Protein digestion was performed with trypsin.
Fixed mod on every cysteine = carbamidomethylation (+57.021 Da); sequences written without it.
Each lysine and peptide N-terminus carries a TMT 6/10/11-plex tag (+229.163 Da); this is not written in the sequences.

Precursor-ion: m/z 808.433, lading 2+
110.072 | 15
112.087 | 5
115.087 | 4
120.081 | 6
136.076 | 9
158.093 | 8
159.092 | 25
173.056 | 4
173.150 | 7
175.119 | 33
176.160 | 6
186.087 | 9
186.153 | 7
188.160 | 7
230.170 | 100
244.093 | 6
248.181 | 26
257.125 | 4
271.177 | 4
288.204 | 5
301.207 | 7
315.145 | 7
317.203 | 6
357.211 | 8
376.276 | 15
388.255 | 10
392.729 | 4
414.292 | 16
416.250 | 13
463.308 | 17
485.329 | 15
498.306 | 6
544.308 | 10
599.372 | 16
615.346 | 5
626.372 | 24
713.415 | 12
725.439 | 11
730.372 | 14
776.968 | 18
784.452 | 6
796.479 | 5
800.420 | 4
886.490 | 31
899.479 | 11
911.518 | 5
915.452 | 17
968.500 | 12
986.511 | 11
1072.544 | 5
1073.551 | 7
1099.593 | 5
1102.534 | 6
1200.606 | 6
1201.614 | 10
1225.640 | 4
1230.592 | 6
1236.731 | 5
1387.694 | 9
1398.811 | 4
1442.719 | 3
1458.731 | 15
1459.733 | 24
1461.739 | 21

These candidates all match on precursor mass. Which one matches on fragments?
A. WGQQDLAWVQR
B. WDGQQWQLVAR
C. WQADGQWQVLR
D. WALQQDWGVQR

Final answer: C, WQADGQWQVLR. Per candidate, the matched b and y ions number 3 for A, 3 for B, 9 for C and 3 for D.

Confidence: 0.99
Assigned peaks:
175.12,y1
288.20,y2
886.49,y7
1200.61,y10
416.25,b1
544.31,b2
615.35,b3
730.37,b4
915.45,b6
158.09,y1-NH3
271.18,y2-NH3
498.31,y4-NH3
388.26,a1
244.09,ADG internal
112.09,imm(R-NH3)
159.09,imm(W)
230.17,intact tag